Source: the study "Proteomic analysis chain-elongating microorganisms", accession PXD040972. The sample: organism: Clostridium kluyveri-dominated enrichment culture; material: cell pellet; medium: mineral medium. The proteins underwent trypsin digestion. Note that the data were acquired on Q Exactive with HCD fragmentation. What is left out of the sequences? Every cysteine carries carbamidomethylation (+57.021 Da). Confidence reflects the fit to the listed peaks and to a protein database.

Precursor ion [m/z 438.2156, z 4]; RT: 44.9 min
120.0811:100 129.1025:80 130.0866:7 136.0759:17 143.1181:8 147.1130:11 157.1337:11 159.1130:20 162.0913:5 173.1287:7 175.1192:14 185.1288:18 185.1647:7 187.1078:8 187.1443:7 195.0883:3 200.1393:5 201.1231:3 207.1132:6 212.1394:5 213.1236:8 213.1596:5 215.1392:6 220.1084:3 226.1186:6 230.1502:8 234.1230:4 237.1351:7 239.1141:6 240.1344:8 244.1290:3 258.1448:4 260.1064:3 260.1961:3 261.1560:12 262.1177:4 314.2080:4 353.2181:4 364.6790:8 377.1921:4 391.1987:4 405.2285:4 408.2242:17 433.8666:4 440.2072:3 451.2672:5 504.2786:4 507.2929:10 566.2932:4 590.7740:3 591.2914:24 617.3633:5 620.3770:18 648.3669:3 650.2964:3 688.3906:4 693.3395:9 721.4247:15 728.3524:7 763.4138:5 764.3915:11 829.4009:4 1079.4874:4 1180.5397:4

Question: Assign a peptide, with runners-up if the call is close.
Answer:
1. FSVVHTSYTHGEMVR (prob. 0.99)

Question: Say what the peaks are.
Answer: {"175.1192": "y1", "405.2285": "y3", "591.2914": "y5", "728.3524": "y6", "364.6790": "y6++", "829.4009": "y7", "1079.4874": "y9", "1180.5397": "y10", "590.7740": "y10++", "650.2964": "y11-H2O++", "207.1132": "a2", "120.0811": "imm. F", "136.0759": "imm. Y"}

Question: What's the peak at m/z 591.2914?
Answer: The ion at m/z 591.2914 is y5, corresponding to the last 5 residues (GEMVR), charge 1+.

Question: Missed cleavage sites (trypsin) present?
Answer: No, none.

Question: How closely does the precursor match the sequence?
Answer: Calc. m/z 438.2149, error +1.6 ppm.

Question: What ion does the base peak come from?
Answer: mz=120.0811; ion=imm. F; description=the immonium ion of phenylalanine